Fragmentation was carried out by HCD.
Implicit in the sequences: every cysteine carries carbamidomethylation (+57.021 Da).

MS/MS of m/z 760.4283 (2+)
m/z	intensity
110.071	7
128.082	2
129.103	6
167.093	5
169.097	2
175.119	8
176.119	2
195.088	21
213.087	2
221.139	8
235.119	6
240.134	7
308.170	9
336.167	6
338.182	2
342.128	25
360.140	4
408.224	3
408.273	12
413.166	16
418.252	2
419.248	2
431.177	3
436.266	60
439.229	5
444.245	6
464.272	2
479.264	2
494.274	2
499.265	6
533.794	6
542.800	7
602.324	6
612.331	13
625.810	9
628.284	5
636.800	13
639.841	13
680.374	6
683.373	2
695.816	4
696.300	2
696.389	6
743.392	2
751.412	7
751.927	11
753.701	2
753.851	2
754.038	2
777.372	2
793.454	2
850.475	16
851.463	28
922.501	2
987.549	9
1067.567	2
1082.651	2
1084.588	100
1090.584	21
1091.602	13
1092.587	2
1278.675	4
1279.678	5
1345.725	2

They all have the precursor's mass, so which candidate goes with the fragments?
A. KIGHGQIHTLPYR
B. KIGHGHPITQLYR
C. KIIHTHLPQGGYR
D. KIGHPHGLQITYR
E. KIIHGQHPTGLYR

D, that is, KIGHPHGLQITYR.

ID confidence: high
Fragment matches:
  1084.59 y9
  436.27 b4
  195.09 internal GH
  850.48 y7
  639.84 y11++
  408.27 a4
  751.93 parent-NH3++
  987.55 y8
  308.17 internal IGH
  175.12 y1
  110.07 immonium H
  542.80 y9++
  751.41 parent-H2O++
  696.39 y12++
  680.37 y5
  235.12 internal HP
  602.32 y10-H2O++
  533.79 y9-H2O++
  167.09 internal GH-CO
  1279.68 y11 isotope
  439.23 y3
  1278.68 y11
  1067.57 y9-NH3
  418.25 b4-H2O
  1345.73 b12
  338.18 y2
  419.25 b4-NH3
  494.27 y8++
  793.45 y6